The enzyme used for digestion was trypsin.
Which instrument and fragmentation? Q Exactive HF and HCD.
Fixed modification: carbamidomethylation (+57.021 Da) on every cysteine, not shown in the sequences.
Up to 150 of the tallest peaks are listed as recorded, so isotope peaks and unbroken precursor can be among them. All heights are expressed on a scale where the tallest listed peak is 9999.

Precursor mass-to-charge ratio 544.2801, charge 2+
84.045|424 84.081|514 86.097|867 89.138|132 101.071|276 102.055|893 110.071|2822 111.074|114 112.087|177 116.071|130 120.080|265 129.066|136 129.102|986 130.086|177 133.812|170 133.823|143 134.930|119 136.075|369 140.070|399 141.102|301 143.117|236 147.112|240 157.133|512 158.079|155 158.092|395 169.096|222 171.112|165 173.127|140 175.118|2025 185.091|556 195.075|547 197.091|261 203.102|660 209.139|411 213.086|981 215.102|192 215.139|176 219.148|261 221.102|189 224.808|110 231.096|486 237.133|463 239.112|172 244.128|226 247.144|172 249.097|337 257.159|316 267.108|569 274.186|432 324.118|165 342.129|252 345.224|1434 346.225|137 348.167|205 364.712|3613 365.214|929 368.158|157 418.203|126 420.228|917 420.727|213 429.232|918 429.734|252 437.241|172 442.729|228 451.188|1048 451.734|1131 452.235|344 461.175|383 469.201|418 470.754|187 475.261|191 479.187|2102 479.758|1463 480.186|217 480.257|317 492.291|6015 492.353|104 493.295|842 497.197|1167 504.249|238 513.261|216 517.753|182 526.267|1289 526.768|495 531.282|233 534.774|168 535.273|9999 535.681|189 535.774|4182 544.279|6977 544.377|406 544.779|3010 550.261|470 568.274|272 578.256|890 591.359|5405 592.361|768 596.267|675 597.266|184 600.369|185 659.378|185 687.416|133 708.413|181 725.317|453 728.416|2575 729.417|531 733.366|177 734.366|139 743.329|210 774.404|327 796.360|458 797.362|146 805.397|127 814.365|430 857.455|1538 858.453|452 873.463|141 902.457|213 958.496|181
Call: TELHDFAVR - high, 95%
Modified residues: none
Matched intensity: 57%
Backbone bonds with an ion: 5 of 8
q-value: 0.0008
Marked peaks:
84.05,imm(E-H2O)
86.10,imm(L/I)
102.06,imm(E)
110.07,imm(H)
111.07,imm(H) 13C
112.09,imm(R-NH3)
120.08,imm(F)
143.12,internal AV-CO
158.09,y1-NH3+
171.11,internal AV
175.12,y1+
203.10,a2+
213.09,b2-H2O+
231.10,b2+
257.16,y2-NH3+
274.19,y2+
345.22,y3+
346.23,y3+ 13C
420.23,y7-H2O++
420.73,y7-H2O++ 13C
429.23,y7++
429.73,y7++ 13C
475.26,y4-NH3+
492.29,y4+
493.30,y4+ 13C
535.27,precursor-H2O++
535.77,precursor-H2O++ 13C
544.28,precursor++
544.78,precursor++ 13C
568.27,a5+
578.26,b5-H2O+
596.27,b5+
597.27,b5+ 13C
725.32,b6-H2O+
743.33,b6+
796.36,b7-H2O+
797.36,b7-H2O+ 13C
814.37,b7+
857.46,y7+
858.45,y7+ 13C